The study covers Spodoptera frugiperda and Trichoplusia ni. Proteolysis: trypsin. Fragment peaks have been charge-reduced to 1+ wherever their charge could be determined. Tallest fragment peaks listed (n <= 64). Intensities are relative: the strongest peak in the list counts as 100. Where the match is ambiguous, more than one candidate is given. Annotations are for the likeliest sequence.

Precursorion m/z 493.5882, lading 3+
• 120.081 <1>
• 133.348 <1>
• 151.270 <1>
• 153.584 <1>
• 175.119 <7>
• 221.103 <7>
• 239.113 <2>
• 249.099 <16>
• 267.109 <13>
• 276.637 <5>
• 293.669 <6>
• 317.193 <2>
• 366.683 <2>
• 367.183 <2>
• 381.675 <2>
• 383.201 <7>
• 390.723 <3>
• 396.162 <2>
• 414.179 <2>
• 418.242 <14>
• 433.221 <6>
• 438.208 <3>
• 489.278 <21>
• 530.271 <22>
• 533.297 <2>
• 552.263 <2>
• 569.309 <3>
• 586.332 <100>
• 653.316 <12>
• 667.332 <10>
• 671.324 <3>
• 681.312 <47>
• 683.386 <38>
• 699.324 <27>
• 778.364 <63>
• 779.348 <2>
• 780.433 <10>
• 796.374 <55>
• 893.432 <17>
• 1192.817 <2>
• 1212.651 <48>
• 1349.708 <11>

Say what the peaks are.
175.119 → y1
317.193 → y3
418.242 → y4
489.278 → y5
586.332 → y6
293.669 → y6^2
683.386 → y7
780.433 → y8
390.723 → y8^2
533.297 → y10^2
1212.651 → y11
1349.708 → y12
267.109 → b2
414.179 → b3
699.324 → b5
796.374 → b6
893.432 → b7
569.309 → y6-NH3
249.099 → b2-H2O
396.162 → b3-H2O
552.263 → b4-H2O
276.637 → b4-H2O^2
681.312 → b5-H2O
778.364 → b6-H2O
779.348 → b6-NH3
438.208 → b7-H2O^2
239.113 → a2
671.324 → a5
433.221 → internal-FRE
530.271 → internal-FREP
120.081 → imm. F

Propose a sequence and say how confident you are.
#1 EHFREPPPATAAR - 99%

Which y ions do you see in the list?
y1, y3, y4, y5, y6, y7, y8, y10, y11 and y12.